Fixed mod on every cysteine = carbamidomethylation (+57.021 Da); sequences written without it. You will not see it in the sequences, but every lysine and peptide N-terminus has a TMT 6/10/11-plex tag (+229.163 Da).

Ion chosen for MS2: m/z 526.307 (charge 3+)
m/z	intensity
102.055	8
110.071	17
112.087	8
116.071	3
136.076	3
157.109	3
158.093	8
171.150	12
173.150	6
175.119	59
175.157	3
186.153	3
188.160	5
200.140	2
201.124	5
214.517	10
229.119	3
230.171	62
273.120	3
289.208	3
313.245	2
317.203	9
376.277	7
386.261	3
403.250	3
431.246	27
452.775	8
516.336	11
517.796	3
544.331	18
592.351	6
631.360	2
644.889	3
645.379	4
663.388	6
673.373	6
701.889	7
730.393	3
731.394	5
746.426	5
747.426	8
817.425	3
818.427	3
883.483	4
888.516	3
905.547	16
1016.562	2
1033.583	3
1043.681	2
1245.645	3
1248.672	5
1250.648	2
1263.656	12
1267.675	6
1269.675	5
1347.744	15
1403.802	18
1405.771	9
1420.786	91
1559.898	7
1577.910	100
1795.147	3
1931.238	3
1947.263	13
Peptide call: SNLEGSLKDR (almost certain, 99%)
Mods: only the fixed ones
Chemical formula: C61[13C]8H119N17[15N]2O22
Bond coverage: 7 of 9
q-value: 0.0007
From protein: Chromodomain-helicase-DNA-binding protein 1 (CHD1, O14646)
Position in protein: 1617-1626
Protein's organism: Homo sapiens
Precursor neutral mass: 1575.899 Da
Fragment assignments:
102.055	8	immonium E
110.071	17	none
112.087	8	immonium R-NH3
116.071	3	none
136.076	3	none
157.109	3	y1-H2O+
158.093	8	y1-NH3+
171.150	12	none
173.150	6	none
175.119	59	y1+
175.157	3	none
186.153	3	none
188.160	5	none
200.140	2	none
201.124	5	none
214.517	10	none
229.119	3	none
230.171	62	whole tag
273.120	3	y2-NH3+
289.208	3	a1+
313.245	2	none
317.203	9	b1+
376.277	7	none
386.261	3	none
403.250	3	a2+
431.246	27	b2+
452.775	8	y6++
516.336	11	a3+
517.796	3	none
544.331	18	b3+
592.351	6	none
631.360	2	none
644.889	3	none
645.379	4	a4+
663.388	6	none
673.373	6	b4+
701.889	7	none
730.393	3	b5+
731.394	5	none
746.426	5	none
747.426	8	none
817.425	3	b6+
818.427	3	b6+ 13C
883.483	4	none
888.516	3	none
905.547	16	none
1016.562	2	y7-NH3+
1033.583	3	y7+
1043.681	2	none
1245.645	3	none
1248.672	5	none
1250.648	2	none
1263.656	12	none
1267.675	6	none
1269.675	5	none
1347.744	15	none
1403.802	18	none
1405.771	9	none
1420.786	91	none
1559.898	7	none
1577.910	100	none
1795.147	3	none
1931.238	3	none
1947.263	13	none

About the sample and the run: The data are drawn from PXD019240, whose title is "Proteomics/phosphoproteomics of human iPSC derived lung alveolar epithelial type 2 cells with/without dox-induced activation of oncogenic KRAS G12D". The sample derives from Homo sapiens. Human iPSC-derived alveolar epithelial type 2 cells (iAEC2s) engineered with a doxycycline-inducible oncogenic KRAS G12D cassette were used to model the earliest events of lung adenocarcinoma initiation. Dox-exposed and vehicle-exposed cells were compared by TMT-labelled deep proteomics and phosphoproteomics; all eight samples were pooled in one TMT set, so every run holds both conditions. Experimental condition: strain: iPSC line with NKX2-1 GFP and SFTPC tdTomato reporters; material: iPSC-derived alveolar epithelial type 2 cells; genotype: doxycycline-inducible KRAS G12D in AAVS1; extract: whole proteome; tmt mix: doxycycline vs vehicle. Proteins were digested with trypsin. For these measurements the instrument was Q Exactive HF-X. Fragment peaks have been charge-reduced to 1+ wherever their charge could be determined.